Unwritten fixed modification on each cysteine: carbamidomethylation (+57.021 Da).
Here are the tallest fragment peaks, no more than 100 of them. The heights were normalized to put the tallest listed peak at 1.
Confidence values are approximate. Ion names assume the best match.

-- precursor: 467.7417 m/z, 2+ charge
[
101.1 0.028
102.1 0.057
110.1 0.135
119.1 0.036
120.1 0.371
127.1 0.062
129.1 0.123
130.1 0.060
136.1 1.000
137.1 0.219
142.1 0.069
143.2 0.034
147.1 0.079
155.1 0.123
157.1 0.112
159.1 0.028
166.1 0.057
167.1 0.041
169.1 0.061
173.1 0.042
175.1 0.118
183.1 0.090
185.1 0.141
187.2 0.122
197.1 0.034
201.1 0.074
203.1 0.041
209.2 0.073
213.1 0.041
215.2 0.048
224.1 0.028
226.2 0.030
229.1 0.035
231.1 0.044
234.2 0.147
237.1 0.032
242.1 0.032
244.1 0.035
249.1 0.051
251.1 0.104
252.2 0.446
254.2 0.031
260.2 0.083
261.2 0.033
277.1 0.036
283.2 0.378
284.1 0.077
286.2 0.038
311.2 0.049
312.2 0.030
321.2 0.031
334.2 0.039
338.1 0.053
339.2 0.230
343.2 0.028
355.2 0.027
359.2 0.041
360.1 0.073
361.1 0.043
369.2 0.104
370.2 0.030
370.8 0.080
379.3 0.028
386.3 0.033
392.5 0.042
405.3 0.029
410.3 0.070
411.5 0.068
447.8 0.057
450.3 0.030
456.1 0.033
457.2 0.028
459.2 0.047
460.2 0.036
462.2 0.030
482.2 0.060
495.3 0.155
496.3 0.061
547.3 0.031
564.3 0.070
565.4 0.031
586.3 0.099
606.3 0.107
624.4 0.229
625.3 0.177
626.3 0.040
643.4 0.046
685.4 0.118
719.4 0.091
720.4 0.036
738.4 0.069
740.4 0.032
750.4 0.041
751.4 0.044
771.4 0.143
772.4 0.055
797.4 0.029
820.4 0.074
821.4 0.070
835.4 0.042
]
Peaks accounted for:
y1+ +K[Label:13C(6)15N(2)]	155.1
y2+ +P	252.2
y3+ +S	339.2
y5+ +GV	495.3
y6+ +E	624.4
y7+ +F	771.4
b2+ +YF	311.2
y2-H2O+	234.2
y3-H2O+	321.2
y6-H2O+	606.3
a2+	283.2
immonium F	120.1
y5+ isotope	496.3
y7+ isotope	772.4
Best match: YFEGVSPK[Label:13C(6)15N(2)] [0.99]
Molecular formula: C38[13C]6H63N7[15N]2O13
Monoisotopic mass: 933.4687 Da
Intensity explained: 30%
Protein: DNA-dependent protein kinase catalytic subunit (PRKDC, P78527)
Location: 682-689
Species: Homo sapiens
Residues whose order the peaks leave open: G4-V5

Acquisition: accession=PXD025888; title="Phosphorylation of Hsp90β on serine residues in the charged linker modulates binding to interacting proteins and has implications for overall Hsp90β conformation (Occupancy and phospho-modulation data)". The sample under study is from Homo sapiens. Instrument: Orbitrap Fusion. Fragments were measured at unit resolution, so match them within 0.5 m/z.